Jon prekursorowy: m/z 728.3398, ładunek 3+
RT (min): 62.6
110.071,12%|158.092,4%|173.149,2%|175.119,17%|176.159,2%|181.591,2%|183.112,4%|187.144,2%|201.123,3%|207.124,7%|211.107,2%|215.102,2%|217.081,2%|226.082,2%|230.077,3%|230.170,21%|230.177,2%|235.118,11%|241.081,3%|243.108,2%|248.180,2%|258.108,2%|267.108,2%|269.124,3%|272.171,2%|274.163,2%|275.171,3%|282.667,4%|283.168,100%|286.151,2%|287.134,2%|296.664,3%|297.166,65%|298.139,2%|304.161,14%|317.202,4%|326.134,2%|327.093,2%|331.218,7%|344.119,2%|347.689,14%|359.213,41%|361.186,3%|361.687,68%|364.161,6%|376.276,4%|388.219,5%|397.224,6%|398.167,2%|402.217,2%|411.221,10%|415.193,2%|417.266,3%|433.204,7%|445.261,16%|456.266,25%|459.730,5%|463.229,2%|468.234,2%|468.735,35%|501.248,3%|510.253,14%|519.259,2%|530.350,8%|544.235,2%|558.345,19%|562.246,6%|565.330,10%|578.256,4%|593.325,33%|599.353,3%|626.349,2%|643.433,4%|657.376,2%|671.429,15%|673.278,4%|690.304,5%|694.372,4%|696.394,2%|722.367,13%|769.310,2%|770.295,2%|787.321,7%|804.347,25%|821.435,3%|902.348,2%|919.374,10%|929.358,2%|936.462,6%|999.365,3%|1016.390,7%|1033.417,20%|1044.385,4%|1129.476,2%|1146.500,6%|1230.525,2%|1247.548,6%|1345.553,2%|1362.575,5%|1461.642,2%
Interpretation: (tmt)-EPHEVDTLNDNQEEER
Est. probability: 0.99
Modified residues: a TMT 6/10/11-plex tag on the N-terminus
Molecular formula: C86[13C]4H140N25[15N]O37
Intensity explained: 68%
From protein: SPARC like 1 (SPARCL1, A0A4X1U4N7)
Position in protein: 229-244
Species: Sus scrofa
Observed mass: 2181.998 Da
Residues the ladder does not order: none
Matched peaks: 175.119: y1, 304.161: y2, 433.204: y3, 562.246: y4, 690.304: y5, 804.347: y6, 919.374: y7, 1033.417: y8, 1146.500: y9, 1247.548: y10, 1362.575: y11, 1461.642: y12, 359.213: b1, 456.266: b2, 593.325: b3, 297.166: b3 2+, 722.367: b4, 361.687: b4 2+, 821.435: b5, 411.221: b5 2+, 936.462: b6, 468.735: b6 2+, 519.259: b7 2+, 158.092: y1-NH3, 286.151: y2-H2O, 287.134: y2-NH3, 415.193: y3-H2O, 544.235: y4-H2O, 673.278: y5-NH3, 787.321: y6-NH3, 902.348: y7-NH3, 1016.390: y8-NH3, 1129.476: y9-NH3, 1230.525: y10-NH3, 1345.553: y11-NH3, 402.217: b5-H2O 2+, 459.730: b6-H2O 2+, 510.253: b7-H2O 2+, 331.218: a1, 565.330: a3, 694.372: a4, 207.124: PH-CO internal, 215.102: VD internal, 217.081: DT internal, 230.077: ND internal, 235.118: PH internal, 243.108: NQ internal, 258.108: QE internal, 267.108: HE internal, 344.119: NDN internal, 364.161: PHE internal, 463.229: PHEV internal, 578.256: PHEVD internal, 110.071: H immonium, 230.170: tag ion

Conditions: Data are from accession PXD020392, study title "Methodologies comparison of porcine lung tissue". This sample is of Sus scrofa domesticus origin. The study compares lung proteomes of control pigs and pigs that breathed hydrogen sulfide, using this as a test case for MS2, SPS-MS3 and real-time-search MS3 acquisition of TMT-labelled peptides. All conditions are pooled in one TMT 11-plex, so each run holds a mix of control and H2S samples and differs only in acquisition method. Sample details: material: lung tissue; tmt mix: control and hydrogen sulfide inhalation lung samples; fraction: fraction 4. Enzyme: trypsin. The measurements used Orbitrap Fusion Lumos as the mass spectrometer and HCD for fragmentation.